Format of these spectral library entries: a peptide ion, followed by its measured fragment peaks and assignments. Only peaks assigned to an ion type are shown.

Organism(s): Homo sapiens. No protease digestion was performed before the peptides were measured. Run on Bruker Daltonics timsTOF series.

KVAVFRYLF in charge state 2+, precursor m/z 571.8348
598.326 , 31 = y4; 745.397 , 181 = y5; 844.463 , 219 = y6; 864.509 , 23 = b7; 915.502 , 1000 = y7;
1014.572 , 411 = y8; 1142.658 , 533 = precursor
Match confidence: 0.99

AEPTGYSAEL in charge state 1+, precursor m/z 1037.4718
419.190 , 103 = int. PTGY; 456.201 , 38 = b5; 506.224 , 50 = int. PTGYS; 577.255 , 94 = int. PTGYSA; 582.273 , 41 = y5;
591.275 , 103 = a6; 601.258 , 39 = b6-H2O; 619.269 , 368 = b6; 639.294 , 79 = y6; 678.304 , 49 = a7;
688.289 , 88 = b7-H2O; 706.298 , 422 = b7; 722.333 , 29 = y7-H2O; 749.346 , 36 = a8; 759.322 , 143 = b8-H2O;
777.332 , 266 = b8; 819.387 , 112 = y8-H2O; 837.393 , 1000 = y8; 888.366 , 32 = b9-H2O; 906.375 , 253 = b9;
966.438 , 26 = y9; 1019.461 , 95 = precursor-H2O
Match confidence: 0.99

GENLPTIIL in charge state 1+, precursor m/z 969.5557
294.176 , 122 = int. LPT-H2O; 301.112 , 200 = b3; 312.188 , 209 = int. LPT; 386.199 , 201 = a4; 414.194 , 196 = b4;
425.270 , 508 = int. LPTI; 538.358 , 101 = y5-H2O; 556.366 , 635 = y5; 594.281 , 77 = b6-H2O; 595.273 , 346 = b6-NH3;
612.295 , 289 = b6; 669.447 , 113 = y6; 697.380 , 297 = a7; 707.368 , 531 = b7-H2O; 725.376 , 1000 = b7;
810.456 , 152 = a8; 820.445 , 320 = b8-H2O; 838.463 , 494 = b8
Match confidence: 0.99

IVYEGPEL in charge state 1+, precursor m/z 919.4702
358.190 , 705 = y3; 415.213 , 556 = y4; 544.251 , 240 = y5; 562.281 , 199 = b5; 707.316 , 1000 = y6;
788.375 , 429 = b7; 902.425 , 210 = precursor-NH3
Match confidence: 0.99

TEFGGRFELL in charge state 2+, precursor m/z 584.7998
245.180 , 21 = y2; 390.205 , 23 = int. FEL; 519.261 , 26 = b9^2; 734.416 , 78 = y6; 791.436 , 443 = y7;
896.421 , 18 = a8; 921.467 , 21 = y8-NH3; 924.413 , 185 = b8; 938.503 , 1000 = y8; 1009.507 , 26 = a9;
1037.501 , 69 = b9; 1067.542 , 37 = y9
Match confidence: 0.99